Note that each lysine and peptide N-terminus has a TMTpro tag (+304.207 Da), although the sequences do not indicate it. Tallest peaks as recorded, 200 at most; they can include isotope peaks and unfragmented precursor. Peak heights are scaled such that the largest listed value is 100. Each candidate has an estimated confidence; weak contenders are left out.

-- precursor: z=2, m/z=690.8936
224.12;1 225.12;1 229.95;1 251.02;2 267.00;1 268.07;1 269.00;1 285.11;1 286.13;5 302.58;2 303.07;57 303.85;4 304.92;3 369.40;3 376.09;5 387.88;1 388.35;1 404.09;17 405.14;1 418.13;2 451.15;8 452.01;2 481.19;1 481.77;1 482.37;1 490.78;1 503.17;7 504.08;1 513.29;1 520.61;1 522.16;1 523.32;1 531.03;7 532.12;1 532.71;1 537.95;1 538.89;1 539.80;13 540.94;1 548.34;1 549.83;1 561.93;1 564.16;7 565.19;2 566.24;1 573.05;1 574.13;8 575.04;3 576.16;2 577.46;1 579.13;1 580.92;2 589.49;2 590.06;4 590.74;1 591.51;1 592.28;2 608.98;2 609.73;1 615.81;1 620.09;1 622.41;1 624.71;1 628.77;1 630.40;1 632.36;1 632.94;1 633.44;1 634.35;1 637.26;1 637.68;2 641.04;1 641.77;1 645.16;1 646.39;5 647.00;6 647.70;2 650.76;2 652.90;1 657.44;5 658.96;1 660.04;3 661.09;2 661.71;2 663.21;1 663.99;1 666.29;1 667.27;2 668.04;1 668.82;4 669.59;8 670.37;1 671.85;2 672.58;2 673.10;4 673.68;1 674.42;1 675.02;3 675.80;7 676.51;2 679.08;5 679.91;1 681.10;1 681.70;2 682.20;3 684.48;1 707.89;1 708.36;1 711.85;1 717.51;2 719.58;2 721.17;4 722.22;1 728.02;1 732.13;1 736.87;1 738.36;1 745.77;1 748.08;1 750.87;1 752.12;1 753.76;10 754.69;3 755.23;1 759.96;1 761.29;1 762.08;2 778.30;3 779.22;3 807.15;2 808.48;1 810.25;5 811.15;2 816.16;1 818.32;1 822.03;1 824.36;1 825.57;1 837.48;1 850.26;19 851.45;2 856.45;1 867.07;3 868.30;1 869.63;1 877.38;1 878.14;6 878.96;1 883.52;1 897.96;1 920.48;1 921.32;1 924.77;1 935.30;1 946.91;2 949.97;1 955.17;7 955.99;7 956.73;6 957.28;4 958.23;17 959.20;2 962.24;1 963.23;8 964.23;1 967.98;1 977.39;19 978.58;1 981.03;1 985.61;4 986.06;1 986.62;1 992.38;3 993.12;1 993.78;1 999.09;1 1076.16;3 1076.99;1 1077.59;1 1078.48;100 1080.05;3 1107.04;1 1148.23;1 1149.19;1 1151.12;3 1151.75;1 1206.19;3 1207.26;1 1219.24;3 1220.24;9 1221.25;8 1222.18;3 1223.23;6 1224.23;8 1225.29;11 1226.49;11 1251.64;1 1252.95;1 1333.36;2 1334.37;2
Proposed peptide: VVAFEIDQR
How sure: very high
Not ruled out: none in contention
Mods: only the fixed ones
Formula: C56[13C]7H102N14[15N]2O18
Theoretical neutral mass: 1379.7734 Da
Error: -0.5 ppm
Explained intensity: 39%
Backbone bonds with an ion: 6 of 8
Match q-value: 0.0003
Fragment ions:
* 303.07 = y2+
* 376.09 = a1+
* 404.09 = b1+
* 405.14 = b1+ M+1
* 503.17 = b2+
* 504.08 = b2+ M+1
* 531.03 = y4+
* 532.12 = y4+ M+1
* 574.13 = b3+
* 575.04 = b3+ M+1
* 660.04 = y5+
* 721.17 = b4+
* 722.22 = b4+ M+1
* 850.26 = b5+
* 851.45 = b5+ M+1
* 878.14 = y7+
* 878.96 = y7+ M+1
* 977.39 = y8+
* 978.58 = y8+ M+1
* 1078.48 = b7+

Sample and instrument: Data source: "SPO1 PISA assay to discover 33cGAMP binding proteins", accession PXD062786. The specimen is from Bacillus phage SPO1. Sample details: material: phage-infected cell lysate; extract: soluble protein after heat treatment (PISA); multiplexed conditions: buffer control, 3′3′-cGAMP 200 µM, 3′3′-cGG 200 µM; heat gradient 48–58 °C. Peptides were generated by digestion with trypsin. For these measurements the instrument was Orbitrap Eclipse and fragmentation was done by CID. Low-resolution MS/MS; allow 0.5 m/z on fragment masses.